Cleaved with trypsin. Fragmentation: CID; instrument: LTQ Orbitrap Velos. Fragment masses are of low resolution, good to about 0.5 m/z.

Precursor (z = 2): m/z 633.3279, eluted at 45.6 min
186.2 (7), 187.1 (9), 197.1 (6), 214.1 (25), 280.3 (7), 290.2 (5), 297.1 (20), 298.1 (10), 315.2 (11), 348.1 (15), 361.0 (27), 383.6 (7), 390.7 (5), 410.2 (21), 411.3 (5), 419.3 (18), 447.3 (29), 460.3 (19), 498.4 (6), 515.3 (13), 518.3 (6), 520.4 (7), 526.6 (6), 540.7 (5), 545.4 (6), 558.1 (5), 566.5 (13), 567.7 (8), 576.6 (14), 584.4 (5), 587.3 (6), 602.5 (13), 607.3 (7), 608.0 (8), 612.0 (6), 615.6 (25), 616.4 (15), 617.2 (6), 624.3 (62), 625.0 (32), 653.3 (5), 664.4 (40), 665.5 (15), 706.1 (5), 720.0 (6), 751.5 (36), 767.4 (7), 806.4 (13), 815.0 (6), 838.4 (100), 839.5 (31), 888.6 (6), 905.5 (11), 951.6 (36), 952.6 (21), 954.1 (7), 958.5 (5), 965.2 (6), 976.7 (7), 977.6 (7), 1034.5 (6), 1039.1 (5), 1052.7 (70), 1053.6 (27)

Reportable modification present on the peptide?
No modifications to list.

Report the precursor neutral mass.
The expression (m/z − 1.00728) × 2 evaluates to 1264.641 Da.

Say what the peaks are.
y2	290.2
y4	460.3
y5	607.3
y6	664.4
y7	751.5
y8	838.4
y9	951.6
y10	1052.7
y11++	576.6
b2	214.1
b3	315.2
b5	515.3
b6	602.5
b8	806.4
b9	905.5
b10	976.7
y10-H2O	1034.5
b2-NH3	197.1
b3-H2O	297.1
b4-H2O	410.2
b5-NH3	498.4
b6-H2O	584.4
b9-NH3	888.6
b10-H2O	958.5
a2	186.2
precursor-H2O++	624.3
y6 iso1	665.5
y8 iso1	839.5
y9 iso1	952.6
y10 iso1	1053.6

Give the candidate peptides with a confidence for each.
NVTLSSGFVADR (confidence 0.99)